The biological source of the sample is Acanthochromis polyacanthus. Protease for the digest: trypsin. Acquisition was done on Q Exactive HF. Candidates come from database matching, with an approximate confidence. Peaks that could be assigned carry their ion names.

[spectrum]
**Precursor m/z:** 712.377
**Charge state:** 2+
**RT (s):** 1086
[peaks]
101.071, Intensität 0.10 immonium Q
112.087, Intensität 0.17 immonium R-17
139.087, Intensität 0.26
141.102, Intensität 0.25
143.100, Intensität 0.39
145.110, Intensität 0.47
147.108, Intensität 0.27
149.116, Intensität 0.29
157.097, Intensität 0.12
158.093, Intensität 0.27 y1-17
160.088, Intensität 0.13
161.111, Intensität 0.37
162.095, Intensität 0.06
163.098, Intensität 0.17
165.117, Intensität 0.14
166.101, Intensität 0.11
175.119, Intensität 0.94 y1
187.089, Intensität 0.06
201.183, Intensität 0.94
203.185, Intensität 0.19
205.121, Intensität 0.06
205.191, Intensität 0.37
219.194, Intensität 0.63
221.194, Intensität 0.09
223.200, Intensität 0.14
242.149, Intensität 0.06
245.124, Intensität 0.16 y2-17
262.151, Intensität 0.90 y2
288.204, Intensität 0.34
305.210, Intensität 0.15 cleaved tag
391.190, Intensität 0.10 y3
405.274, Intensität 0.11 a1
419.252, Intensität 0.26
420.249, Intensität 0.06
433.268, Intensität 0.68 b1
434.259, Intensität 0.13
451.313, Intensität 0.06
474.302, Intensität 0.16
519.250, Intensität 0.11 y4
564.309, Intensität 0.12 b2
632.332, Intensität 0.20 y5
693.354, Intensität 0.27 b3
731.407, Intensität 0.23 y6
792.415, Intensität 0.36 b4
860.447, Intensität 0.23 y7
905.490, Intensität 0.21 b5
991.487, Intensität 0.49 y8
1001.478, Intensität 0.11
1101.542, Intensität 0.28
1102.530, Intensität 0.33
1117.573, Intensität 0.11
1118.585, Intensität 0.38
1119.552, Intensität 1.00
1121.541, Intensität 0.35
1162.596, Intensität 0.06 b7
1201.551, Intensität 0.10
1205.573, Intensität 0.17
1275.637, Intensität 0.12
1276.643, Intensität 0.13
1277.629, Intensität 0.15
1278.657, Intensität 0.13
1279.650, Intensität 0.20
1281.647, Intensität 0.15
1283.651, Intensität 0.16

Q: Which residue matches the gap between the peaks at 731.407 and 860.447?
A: The interval measures 129.040 and matches glutamate (E), residue mass 129.043.

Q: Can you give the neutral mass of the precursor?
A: 1422.739 Da, from (m/z − 1.00728) × 2.

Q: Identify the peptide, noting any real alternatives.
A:
1) [iTRAQ8plex]-QMEVLQESR (99%)

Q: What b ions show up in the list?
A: b1, b2, b3, b4, b5 and b7.

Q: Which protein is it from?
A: Tubulin-specific chaperone A (A0A3Q1FEK3), residues 53 to 61.

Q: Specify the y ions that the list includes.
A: y1, y2, y3, y4, y5, y6, y7 and y8.